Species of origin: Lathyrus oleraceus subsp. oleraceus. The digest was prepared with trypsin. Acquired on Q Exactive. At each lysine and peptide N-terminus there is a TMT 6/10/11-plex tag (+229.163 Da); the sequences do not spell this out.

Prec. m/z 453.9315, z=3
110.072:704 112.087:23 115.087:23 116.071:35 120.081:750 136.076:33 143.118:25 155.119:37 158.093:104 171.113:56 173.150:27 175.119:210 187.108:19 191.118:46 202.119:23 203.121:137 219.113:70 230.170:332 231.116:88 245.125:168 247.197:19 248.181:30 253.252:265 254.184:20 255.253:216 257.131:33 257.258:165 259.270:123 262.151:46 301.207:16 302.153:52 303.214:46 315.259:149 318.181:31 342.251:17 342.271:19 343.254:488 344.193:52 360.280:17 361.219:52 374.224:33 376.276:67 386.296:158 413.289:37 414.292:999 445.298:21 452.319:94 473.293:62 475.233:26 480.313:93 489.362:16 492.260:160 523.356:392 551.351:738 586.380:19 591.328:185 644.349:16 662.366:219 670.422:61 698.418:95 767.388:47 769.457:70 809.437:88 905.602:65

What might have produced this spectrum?
LAHFAVMVSR
Posterior probability: 0.99

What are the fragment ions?
175.119 y(1), 262.151 y(2), 361.219 y(3), 492.260 y(4), 591.328 y(5), 662.366 y(6), 809.437 y(7), 343.254 b(1), 414.292 b(2), 551.351 b(3), 698.418 b(4), 769.457 b(5), 158.093 y(1)-NH3, 245.125 y(2)-NH3, 344.193 y(3)-NH3, 475.233 y(4)-NH3, 644.349 y(6)-H2O, 315.259 a(1), 386.296 a(2), 523.356 a(3), 670.422 a(4), 143.118 AV-CO internal, 171.113 AV internal, 187.108 VS internal, 191.118 FA-CO internal, 203.121 VM-CO internal, 219.113 FA internal, 231.116 VM internal, 302.153 AVM internal, 318.181 FAV internal, 110.072 imm(H), 112.087 imm(R-NH3), 120.081 imm(F), 230.170 tag ion